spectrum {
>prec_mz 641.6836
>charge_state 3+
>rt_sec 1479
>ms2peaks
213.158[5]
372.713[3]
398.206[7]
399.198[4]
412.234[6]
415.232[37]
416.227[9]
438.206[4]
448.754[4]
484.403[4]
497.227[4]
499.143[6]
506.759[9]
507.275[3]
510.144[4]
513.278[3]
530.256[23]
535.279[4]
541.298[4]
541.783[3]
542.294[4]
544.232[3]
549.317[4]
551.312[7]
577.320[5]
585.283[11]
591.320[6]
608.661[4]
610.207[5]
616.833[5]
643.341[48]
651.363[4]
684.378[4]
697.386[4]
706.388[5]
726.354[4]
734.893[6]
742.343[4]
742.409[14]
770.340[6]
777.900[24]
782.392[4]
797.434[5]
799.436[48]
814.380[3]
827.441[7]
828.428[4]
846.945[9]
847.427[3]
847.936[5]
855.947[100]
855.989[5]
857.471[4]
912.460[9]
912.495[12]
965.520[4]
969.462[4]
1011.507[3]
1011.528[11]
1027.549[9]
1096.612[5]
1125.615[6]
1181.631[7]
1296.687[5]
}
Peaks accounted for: 415.232 [y4], 530.256 [y5], 643.341 [y6], 742.409 [y7], 799.436 [y8], 1027.549 [y10], 777.900 [y15^2], 827.441 [y16^2], 855.947 [y17^2], 912.495 [y18^2], 608.661 [y18^3], 213.158 [b2], 797.434 [b8], 448.754 [b9^2], 1011.528 [b10], 1181.631 [b12], 591.320 [b12^2], 697.386 [b14^2], 398.206 [y4-NH3], 782.392 [y8-NH3], 846.945 [y17-H2O^2], 847.427 [y17-NH3^2], 847.936 [y17-NH3^2+i]
Match: VLGVSGHFVDLGVLDPNGK
Probability correct: 99%
Alternative assignments: none close
PTMs: none
Share of listed intensity explained: 67%
Backbone bonds with an ion: 12 of 18
Measured neutral mass: 1922.029 Da
Residues the ladder does not order: S5-F8, P16-K19

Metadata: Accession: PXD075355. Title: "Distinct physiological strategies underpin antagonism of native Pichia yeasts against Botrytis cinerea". Species in the dataset: Pichia kudriavzevii and Pichia kluyveri. Experimental condition: material: cells from culture; treatment: mono-culture. Digested with trypsin. The experiment used timsTOF Pro as its mass spectrometer.